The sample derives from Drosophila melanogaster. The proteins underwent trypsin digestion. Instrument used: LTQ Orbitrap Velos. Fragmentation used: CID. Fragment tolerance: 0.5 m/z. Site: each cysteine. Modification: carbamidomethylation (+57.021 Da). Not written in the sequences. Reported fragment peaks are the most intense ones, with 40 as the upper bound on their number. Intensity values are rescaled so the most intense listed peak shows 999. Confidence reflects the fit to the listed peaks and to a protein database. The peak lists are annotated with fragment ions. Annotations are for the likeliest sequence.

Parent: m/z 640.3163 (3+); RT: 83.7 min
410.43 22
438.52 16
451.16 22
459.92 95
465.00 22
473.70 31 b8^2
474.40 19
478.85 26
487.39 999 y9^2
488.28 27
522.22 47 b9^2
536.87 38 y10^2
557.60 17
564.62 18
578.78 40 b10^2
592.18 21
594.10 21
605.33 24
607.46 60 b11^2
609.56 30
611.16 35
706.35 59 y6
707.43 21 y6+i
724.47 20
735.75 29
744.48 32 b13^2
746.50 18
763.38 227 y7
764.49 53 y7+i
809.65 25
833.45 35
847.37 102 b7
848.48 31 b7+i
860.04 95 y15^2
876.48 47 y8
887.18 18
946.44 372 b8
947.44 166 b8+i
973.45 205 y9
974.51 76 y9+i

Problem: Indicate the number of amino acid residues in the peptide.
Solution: The peptide is 17 residues long.

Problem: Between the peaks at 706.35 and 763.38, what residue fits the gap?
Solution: The observed gap, 57.03, agrees with the residue mass of glycine (G), 57.02.

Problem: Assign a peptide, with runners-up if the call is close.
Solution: AELRDDFVPLGNCSPTK
Estimated confidence: 0.99
Alternative assignments: none

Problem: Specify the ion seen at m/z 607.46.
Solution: mz=607.46; ion=b11^2; description=the first 11 residues (AELRDDFVPLG), charge 2+

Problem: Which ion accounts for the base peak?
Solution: That peak, m/z 487.39, is y9^2: the last 9 residues (PLGNCSPTK), charge 2+.